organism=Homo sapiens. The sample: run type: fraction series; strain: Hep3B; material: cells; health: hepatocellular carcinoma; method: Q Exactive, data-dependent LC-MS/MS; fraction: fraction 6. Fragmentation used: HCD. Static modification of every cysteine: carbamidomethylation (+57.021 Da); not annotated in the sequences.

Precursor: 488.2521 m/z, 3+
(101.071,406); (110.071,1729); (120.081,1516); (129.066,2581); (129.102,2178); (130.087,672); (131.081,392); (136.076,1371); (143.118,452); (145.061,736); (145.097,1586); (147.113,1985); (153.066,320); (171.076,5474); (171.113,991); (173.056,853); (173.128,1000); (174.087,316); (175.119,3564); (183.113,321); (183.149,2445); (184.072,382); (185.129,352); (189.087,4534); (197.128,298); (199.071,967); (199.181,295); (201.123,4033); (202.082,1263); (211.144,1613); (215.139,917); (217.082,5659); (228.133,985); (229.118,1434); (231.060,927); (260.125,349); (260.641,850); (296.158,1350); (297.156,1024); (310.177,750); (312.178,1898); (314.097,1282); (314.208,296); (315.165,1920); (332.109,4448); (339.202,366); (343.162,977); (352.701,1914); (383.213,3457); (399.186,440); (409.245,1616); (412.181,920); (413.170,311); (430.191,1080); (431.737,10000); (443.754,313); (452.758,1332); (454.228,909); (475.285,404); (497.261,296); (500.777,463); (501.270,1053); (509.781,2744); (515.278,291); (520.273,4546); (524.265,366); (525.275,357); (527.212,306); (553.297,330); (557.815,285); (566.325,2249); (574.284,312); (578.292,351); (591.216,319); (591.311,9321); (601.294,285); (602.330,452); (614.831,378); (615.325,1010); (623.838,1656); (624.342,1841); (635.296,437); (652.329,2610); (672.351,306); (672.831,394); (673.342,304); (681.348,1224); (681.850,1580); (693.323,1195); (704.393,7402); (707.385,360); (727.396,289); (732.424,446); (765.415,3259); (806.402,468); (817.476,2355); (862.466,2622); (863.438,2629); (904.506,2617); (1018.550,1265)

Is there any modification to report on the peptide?
No, none.

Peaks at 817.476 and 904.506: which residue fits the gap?
A residue mass of 87.032, that of serine (S), matches the observed gap of 87.030.

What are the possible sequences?
TDDLNSLIAHAHR (very high, 99%)

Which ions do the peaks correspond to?
175.12 = y1; 312.18 = y2; 383.21 = y3; 520.27 = y4; 260.64 = y4 2+; 591.31 = y5; 296.16 = y5 2+; 704.39 = y6; 352.70 = y6 2+; 817.48 = y7; 409.25 = y7 2+; 904.51 = y8; 452.76 = y8 2+; 1018.55 = y9; 509.78 = y9 2+; 566.33 = y10 2+; 623.84 = y11 2+; 681.35 = y12 2+; 217.08 = b2; 332.11 = b3; 574.28 = y5-NH3; 443.75 = y8-H2O 2+; 500.78 = y9-H2O 2+; 501.27 = y9-NH3 2+; 557.82 = y10-NH3 2+; 614.83 = y11-H2O 2+; 615.33 = y11-NH3 2+; 672.35 = y12-H2O 2+; 672.83 = y12-NH3 2+; 199.07 = b2-H2O; 314.10 = b3-H2O; 189.09 = a2; 173.13 = SL-CO internal; 174.09 = NS-CO internal; 183.11 = SL-H2O internal; 184.07 = NS-H2O internal; 185.13 = IA internal; 201.12 = SL internal; 202.08 = NS internal; 228.13 = LN internal; 229.12 = DL internal; 231.06 = DD internal; 297.16 = LNS-H2O internal; 314.21 = SLI internal; 315.17 = LNS internal; 343.16 = DLN internal; 430.19 = DLNS internal; 110.07 = imm. H; 624.34 = y11 2+ isotope; 681.85 = y12 2+ isotope

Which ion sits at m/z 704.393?
For m/z 704.393, the assignment is y6: the last 6 residues (IAHAHR), charge 1+.

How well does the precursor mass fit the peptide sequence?
m/z (calc) = 488.2514; error = +1.4 ppm.

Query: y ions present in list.
y1, y2, y3, y4, y5, y6, y7, y8, y9, y10, y11 and y12.

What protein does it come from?
MICOS complex subunit MIC60 (IMMT, Q16891), residues 398 to 410.